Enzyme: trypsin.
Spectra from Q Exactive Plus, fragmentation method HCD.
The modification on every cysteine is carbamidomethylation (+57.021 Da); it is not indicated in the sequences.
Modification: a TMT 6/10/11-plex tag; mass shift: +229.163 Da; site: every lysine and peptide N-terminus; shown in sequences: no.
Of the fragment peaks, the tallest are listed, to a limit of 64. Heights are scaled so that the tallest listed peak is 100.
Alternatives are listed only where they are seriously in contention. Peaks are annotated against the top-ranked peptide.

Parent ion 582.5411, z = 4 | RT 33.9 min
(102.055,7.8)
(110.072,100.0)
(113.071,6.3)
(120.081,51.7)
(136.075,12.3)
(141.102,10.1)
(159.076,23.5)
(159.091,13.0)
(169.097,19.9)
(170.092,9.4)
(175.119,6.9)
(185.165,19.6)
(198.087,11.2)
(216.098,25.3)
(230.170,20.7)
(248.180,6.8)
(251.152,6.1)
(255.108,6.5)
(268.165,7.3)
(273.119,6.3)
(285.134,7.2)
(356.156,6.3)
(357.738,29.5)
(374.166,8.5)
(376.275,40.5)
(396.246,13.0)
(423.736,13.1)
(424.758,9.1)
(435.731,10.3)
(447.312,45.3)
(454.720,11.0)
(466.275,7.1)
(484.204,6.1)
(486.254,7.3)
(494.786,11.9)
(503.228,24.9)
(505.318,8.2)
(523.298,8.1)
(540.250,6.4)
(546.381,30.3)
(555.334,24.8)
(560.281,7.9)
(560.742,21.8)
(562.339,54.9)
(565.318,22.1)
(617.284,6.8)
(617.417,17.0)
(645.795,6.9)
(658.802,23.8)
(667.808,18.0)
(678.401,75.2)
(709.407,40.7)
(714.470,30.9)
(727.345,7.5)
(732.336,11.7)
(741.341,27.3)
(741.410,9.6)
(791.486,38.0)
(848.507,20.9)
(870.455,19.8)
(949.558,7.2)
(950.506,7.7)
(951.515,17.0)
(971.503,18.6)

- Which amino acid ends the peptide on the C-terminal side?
  K = lysine.

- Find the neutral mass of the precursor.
  2326.135 Da, the result of (m/z minus 1.00728) times 4.

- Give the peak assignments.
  {"376.275": "y1+ +K", "505.318": "y2+ +E", "562.339": "y3+ +G", "709.407": "y4+ +F", "423.736": "y5++ +H", "251.152": "b2++ +RD", "503.228": "b6++", "560.742": "b7++ +D", "617.284": "b8++ +I", "667.808": "b9++ +T", "741.341": "b10++ +F", "540.250": "b11+++ +H", "658.802": "b9-H2O++", "732.336": "b10-H2O++", "102.055": "immonium E", "110.072": "immonium H", "120.081": "immonium F", "230.170": "intact tag"}

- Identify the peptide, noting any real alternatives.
  RDMEEN(+0.98)DITFHFGEK
Confidence: highly likely
Other contenders: none in contention